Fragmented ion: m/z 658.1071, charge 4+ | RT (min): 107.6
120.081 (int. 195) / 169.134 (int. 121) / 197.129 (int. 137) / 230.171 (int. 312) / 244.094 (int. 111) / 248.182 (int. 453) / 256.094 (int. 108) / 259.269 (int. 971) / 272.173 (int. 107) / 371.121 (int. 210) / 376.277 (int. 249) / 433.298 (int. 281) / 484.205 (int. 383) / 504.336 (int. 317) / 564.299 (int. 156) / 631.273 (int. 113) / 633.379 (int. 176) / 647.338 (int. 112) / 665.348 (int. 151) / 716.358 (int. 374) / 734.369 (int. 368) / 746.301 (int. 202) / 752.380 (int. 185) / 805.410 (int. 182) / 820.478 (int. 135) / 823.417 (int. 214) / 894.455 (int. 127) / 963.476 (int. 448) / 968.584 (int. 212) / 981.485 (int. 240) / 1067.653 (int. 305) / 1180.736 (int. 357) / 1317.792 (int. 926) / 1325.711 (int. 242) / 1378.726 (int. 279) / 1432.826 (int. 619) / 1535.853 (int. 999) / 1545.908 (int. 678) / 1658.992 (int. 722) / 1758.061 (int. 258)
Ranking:
* (tmt)-YGNTSAASIPISLVEELEAGK(tmt) + a sodium ion in place of a proton (+21.982 Da) (site open) [90%]
Protein's organism: Bacillus subtilis
Precursor neutral mass: 2628.399 Da
Fragment matches:
120.081 (int. 195) <?> / 169.134 (int. 121) <?> / 197.129 (int. 137) <?> / 230.171 (int. 312) <whole tag> / 244.094 (int. 111) <?> / 248.182 (int. 453) <?> / 256.094 (int. 108) <?> / 259.269 (int. 971) <?> / 272.173 (int. 107) <?> / 371.121 (int. 210) <?> / 376.277 (int. 249) <y1> / 433.298 (int. 281) <y2> / 484.205 (int. 383) <?> / 504.336 (int. 317) <y3> / 564.299 (int. 156) <b3> / 631.273 (int. 113) <?> / 633.379 (int. 176) <y4> / 647.338 (int. 112) <b4-H2O> / 665.348 (int. 151) <b4> / 716.358 (int. 374) <?> / 734.369 (int. 368) <b5-H2O> / 746.301 (int. 202) <?> / 752.380 (int. 185) <b5> / 805.410 (int. 182) <b6-H2O> / 820.478 (int. 135) <?> / 823.417 (int. 214) <b6> / 894.455 (int. 127) <b7> / 963.476 (int. 448) <b8-H2O> / 968.584 (int. 212) <?> / 981.485 (int. 240) <b8> / 1067.653 (int. 305) <?> / 1180.736 (int. 357) <?> / 1317.792 (int. 926) <?> / 1325.711 (int. 242) <y10> / 1378.726 (int. 279) <?> / 1432.826 (int. 619) <?> / 1535.853 (int. 999) <y12> / 1545.908 (int. 678) <?> / 1658.992 (int. 722) <?> / 1758.061 (int. 258) <?>

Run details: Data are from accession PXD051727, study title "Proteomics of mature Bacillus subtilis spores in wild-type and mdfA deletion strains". Biological source: Bacillus subtilis PY79. Recorded for this sample: strain: PY79; material: mature spores; extract: high pH reversed-phase peptide fraction; fraction: 4. enzyme=trypsin. Source instrument: Orbitrap Fusion.